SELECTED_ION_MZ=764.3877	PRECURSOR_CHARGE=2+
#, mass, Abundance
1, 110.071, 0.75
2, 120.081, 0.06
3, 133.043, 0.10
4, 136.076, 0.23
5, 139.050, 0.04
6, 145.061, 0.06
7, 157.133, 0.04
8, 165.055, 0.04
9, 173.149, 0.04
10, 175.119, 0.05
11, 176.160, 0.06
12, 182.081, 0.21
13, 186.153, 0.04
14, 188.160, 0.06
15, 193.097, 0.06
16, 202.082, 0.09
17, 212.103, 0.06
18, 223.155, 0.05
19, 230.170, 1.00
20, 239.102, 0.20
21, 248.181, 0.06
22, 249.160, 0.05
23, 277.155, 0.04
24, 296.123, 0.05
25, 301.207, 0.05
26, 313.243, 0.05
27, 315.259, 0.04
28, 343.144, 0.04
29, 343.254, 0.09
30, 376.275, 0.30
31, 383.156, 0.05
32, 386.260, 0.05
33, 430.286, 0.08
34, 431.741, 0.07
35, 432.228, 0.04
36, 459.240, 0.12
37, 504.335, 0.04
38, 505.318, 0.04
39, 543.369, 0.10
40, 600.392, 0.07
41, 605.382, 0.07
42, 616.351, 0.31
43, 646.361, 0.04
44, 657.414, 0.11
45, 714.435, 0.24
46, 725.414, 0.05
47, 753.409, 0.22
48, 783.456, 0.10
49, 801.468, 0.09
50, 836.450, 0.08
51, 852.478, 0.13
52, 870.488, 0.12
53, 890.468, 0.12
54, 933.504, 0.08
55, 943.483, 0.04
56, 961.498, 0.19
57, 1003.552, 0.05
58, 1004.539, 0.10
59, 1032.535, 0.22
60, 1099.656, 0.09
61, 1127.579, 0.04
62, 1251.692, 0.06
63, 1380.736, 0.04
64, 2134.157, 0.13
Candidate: [+229.1629]-ISIGGGSC[+57.0215]AISGGY
ID confidence: 99%
Elemental formula: C62[13C]4H107N16[15N]O22S | Share of listed intensity explained: 47% | Backbone bonds with an ion: 13 of 13 | Neutral mass: 1526.761 Da | Specificity: one end was not made by the enzyme
Ions assigned: 133.043 is imm C(cam), 136.076 is imm Y, 182.081 is y1, 202.082 is internal GGS, 230.170 is tag ion, 239.102 is y2, 296.123 is y3, 315.259 is a1, 343.254 is b1, 383.156 is y4, 430.286 is b2, 543.369 is b3, 600.392 is b4, 657.414 is b5, 714.435 is b6, 783.456 is b7-H2O, 801.468 is b7, 933.504 is a8, 943.483 is b8-H2O, 961.498 is b8, 1004.539 is a9, 1032.535 is b9

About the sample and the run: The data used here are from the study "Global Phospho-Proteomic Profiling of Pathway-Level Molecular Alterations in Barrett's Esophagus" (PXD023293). The sample was sourced from Homo sapiens. Sample details: material: esophageal biopsy; multiplexed: Barrett's esophagus, paired adjacent normal and non-Barrett's control biopsies. The protease here was trypsin. What were the spectra measured on? Q Exactive HF-X. Note that fragments of known charge are reported as if singly charged.